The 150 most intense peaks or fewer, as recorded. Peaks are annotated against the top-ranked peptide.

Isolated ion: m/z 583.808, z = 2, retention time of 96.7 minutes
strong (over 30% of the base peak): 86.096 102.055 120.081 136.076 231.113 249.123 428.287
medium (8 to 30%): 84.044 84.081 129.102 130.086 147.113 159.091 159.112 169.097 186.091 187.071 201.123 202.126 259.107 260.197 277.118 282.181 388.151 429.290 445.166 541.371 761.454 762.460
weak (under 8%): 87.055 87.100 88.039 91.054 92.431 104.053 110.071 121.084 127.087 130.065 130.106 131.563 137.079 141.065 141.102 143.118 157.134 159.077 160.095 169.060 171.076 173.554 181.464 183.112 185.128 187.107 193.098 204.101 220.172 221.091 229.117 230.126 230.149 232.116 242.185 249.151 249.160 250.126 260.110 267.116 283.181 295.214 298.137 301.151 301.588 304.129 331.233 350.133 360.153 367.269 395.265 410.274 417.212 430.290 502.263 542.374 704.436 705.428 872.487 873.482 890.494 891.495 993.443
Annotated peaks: immonium E-H2O at 84.044, immonium K-NH3 at 84.081, immonium L/I at 86.096, immonium L/I M+1 at 87.100, a1+ at 102.055, immonium F at 120.081, immonium F M+1 at 121.084, y1-H2O+ at 129.102, y1-NH3+ at 130.086, y1-H2O+ M+1 at 130.106, immonium Y at 136.076, immonium Y M+1 at 137.079, internal PA-CO at 141.102, y1+ at 147.113, internal AL-CO at 157.134, internal EG-CO at 159.077, internal EG-H2O at 169.060, internal PA at 169.097, internal AL at 185.128, internal EG at 187.071, internal GY-CO at 193.098, internal GY at 221.091, y2-H2O+ at 242.185, a2+ at 249.123, a2+ M+1 at 250.126, b2-H2O+ at 259.107, b2-H2O+ M+1 at 260.110, y2+ at 260.197, b2+ at 277.118, internal IPA at 282.181, internal IPA M+1 at 283.181, y3+ at 331.233, internal EGY at 350.133, b3-H2O+ at 388.151, internal IPAL at 395.265, y4-H2O+ at 410.274, y4+ at 428.287, y4+ M+1 at 429.290, y4+ M+2 at 430.290, b4-H2O+ at 445.166, y5+ at 541.371, y5+ M+1 at 542.374, y6+ at 704.436, y7+ at 761.454, y7+ M+1 at 762.460, y8-H2O+ at 872.487, y8-H2O+ M+1 at 873.482, y8+ at 890.494, y8+ M+1 at 891.495
Match: EFEGYIPALK
Posterior probability: 0.99
Elemental formula: C56H83N11O16
Calculated mass: 1165.6019 Da
Intensity explained: 76%
Bonds covered: 8 of 9
Protein match: 36 kDa antigen (HP_1488, P94851)
Residues: 262-271

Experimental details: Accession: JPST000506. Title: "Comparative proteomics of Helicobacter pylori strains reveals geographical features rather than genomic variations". Experimental condition: organism: Helicobacter pylori. Digest: trypsin.